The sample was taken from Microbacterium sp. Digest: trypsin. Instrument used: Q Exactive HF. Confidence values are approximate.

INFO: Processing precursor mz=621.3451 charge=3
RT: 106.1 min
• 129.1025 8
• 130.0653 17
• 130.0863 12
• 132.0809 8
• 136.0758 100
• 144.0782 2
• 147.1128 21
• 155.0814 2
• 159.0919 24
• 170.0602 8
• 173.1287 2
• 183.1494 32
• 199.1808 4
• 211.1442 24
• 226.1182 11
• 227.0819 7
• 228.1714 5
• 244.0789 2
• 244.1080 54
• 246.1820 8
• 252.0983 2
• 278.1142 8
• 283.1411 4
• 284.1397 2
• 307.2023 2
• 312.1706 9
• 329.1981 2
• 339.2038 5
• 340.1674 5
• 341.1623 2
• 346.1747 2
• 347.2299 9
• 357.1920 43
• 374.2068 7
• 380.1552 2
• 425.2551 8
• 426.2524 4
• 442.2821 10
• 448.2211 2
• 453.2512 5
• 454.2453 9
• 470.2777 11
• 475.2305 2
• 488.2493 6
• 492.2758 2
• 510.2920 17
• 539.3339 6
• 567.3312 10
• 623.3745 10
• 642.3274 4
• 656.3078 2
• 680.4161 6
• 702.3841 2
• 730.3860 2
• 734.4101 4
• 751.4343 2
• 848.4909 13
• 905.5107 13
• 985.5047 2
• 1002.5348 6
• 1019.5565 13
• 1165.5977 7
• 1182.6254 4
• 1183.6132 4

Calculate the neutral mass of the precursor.
Using (m/z − 1.00728) × 3, the mass is 1861.013 Da.

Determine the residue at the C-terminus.
Lysine (K).

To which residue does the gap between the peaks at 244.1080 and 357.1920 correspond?
The separation is 113.0840, consistent with leucine or isoleucine (L/I) at residue mass 113.0841.

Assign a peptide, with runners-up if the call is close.
WGLIPLYNGPQIYTVK (prob. 99%)

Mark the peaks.
147.11 → y1
246.18 → y2
347.23 → y3
510.29 → y4
623.37 → y5
751.43 → y6
848.49 → y7
905.51 → y8
1019.56 → y9
1182.63 → y10
244.11 → b2
357.19 → b3
470.28 → b4
567.33 → b5
680.42 → b6
129.10 → y1-H2O
130.09 → y1-NH3
228.17 → y2-H2O
492.28 → y4-H2O
734.41 → y6-NH3
1002.53 → y9-NH3
1165.60 → y10-NH3
329.20 → a3
442.28 → a4
539.33 → a5
155.08 → internal GP
183.15 → internal IP-CO
211.14 → internal IP
226.12 → internal PQ
278.11 → internal YN
283.14 → internal GPQ
339.20 → internal PQI
374.21 → internal PLY
448.22 → internal LYNG
488.25 → internal PLYN
642.33 → internal PLYNGP
702.38 → internal PQIYTV
136.08 → imm(Y)
159.09 → imm(W)

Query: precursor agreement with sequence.
The expected m/z is 621.3452, making the error -0.2 ppm.

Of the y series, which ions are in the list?
y1, y2, y3, y4, y5, y6, y7, y8, y9 and y10.